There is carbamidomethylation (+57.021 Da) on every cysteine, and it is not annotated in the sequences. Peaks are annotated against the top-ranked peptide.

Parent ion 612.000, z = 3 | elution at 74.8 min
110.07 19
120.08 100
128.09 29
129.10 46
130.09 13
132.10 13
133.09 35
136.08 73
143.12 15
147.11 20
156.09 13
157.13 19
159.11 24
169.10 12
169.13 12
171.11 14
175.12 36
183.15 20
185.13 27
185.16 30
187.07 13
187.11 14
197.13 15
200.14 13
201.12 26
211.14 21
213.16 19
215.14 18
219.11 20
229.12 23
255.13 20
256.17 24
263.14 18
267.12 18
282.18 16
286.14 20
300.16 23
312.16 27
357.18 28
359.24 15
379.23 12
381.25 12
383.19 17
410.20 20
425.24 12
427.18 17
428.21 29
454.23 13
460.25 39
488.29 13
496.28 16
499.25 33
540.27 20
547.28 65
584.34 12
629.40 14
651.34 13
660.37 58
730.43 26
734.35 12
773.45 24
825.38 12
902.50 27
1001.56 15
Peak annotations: 136.08 -> Imm-Y | 175.12 -> y1 | 267.12 -> a2 | 282.18 -> int PAL | 286.14 -> int PST | 381.25 -> int PALV | 460.25 -> y4 | 547.28 -> y5 | 660.37 -> y6 | 734.35 -> b7 | 773.45 -> y7 | 902.50 -> y8 | 1001.56 -> y9
Assignment: YMGTPALVVEILSPSTR
Match probability: 99%
Modified residues: none
Matched intensity: 28%
Precursor neutral mass: 1832.978 Da
Residues the ladder does not order: Y1-L7, P14-T16

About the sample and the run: The peptides come from proteins digested with trypsin. Instrument used: Orbitrap Exploris 480. Fragmentation used: HCD.